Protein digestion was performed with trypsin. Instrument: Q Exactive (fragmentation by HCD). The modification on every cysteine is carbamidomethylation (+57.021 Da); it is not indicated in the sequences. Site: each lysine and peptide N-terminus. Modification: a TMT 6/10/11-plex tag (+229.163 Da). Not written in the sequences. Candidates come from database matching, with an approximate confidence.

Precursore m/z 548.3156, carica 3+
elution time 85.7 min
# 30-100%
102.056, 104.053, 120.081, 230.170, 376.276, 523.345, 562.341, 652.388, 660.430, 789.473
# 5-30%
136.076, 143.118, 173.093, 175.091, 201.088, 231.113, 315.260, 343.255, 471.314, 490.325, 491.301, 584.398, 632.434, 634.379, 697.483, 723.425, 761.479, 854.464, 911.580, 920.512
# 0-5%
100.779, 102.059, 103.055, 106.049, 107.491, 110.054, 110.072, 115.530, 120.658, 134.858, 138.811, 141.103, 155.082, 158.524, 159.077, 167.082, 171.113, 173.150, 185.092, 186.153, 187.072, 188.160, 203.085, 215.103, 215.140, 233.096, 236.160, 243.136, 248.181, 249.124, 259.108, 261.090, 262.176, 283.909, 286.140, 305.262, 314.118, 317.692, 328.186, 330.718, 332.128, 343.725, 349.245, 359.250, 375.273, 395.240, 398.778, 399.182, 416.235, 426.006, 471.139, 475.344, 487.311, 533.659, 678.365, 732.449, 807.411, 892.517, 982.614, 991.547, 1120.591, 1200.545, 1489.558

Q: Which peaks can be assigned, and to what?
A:
y1 376.276
y2 523.345
y2^2 262.176
y3 652.388
y4 723.425
y5 854.464
b1 343.255
b2 490.325
b4 660.430
b5 789.473
b6 920.512
b7 991.547
b8 1120.591
y1-17 359.250
y3-18 634.379
y3-18^2 317.692
a1 315.260
a4 632.434
a5 761.479
a6 892.517
int(GI-28) 143.118
int(GI) 171.113
int(AE-28) 173.093
int(MA-28) 175.091
int(AE) 201.088
int(MA) 203.085
int(IE-28) 215.140
int(EM-28) 233.096
int(IE) 243.136
int(EM) 261.090
int(EMA-18) 314.118
int(EMA) 332.128
imm. E 102.056
imm. M 104.053
imm. F 120.081
intact tag 230.170

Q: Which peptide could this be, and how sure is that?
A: LFGIEMAEFK
Assignment confidence: firm, 99%

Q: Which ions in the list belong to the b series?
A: b1, b2, b4, b5, b6, b7 and b8.

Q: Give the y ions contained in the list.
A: y1, y2, y3, y4 and y5.

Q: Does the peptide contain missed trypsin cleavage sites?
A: Missed cleavages: none.